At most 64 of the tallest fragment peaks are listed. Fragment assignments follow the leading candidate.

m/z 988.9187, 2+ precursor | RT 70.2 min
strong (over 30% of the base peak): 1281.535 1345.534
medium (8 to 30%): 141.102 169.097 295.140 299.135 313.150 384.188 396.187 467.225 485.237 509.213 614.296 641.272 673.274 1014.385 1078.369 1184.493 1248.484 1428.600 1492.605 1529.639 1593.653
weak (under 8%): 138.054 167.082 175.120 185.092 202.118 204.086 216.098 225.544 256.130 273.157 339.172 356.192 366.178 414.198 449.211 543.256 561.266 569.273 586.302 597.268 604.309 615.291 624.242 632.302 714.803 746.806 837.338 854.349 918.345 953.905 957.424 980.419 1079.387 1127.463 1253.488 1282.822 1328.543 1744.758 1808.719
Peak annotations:
| m/z | ion |
|---|---|
| 175.120 | y1 |
| 509.213 | y4 |
| 624.242 | y5 |
| 918.345 | y7 |
| 1078.369 | y8 |
| 1248.484 | y10 |
| 1345.534 | y11 |
| 673.274 | y11^2 |
| 1492.605 | y12 |
| 746.806 | y12^2 |
| 1593.653 | y13 |
| 169.097 | b2 |
| 256.130 | b3 |
| 384.188 | b4 |
| 485.237 | b5 |
| 632.302 | b6 |
| 854.349 | y7-64 |
| 1014.385 | y8-64 |
| 1127.463 | y9-64 |
| 1281.535 | y11-64 |
| 641.272 | y11-64^2 |
| 1428.600 | y12-64 |
| 714.803 | y12-64^2 |
| 366.178 | b4-18 |
| 467.225 | b5-18 |
| 614.296 | b6-18 |
| 141.102 | a2 |
| 356.192 | a4 |
| 604.309 | a6 |
| 167.082 | internal PS-18 |
| 185.092 | internal PS |
| 216.098 | internal SQ |
| 295.140 | internal PSQ-18 |
| 313.150 | internal PSQ |
| 414.198 | internal PSQT |
| 561.266 | internal PSQTF |
Hits:
1. APSQTFPGLC[Carbamidomethyl]FM[Oxidation]DSSC[Carbamidomethyl]R - 99%
PTMs: carbamidomethylation on C10, oxidation on M12 and carbamidomethylation on C16 | Molecular formula: C82H125N23O28S3 | Precursor error: +0.1 ppm | Explained intensity: 80% | Species: Solanum lycopersicum | Precursor neutral mass: 1975.823 Da | Stretches of unproven order: A1-P2, G8-L9, F11-M12, S14-C16

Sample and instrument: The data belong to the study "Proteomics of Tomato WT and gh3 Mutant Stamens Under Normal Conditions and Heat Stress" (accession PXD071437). Material from Solanum lycopersicum was analysed. Conditions of this sample: strain: Micro-Tom; material: stamens from 10 mm floral buds. Proteolytic enzyme: trypsin. Source instrument: Q Exactive.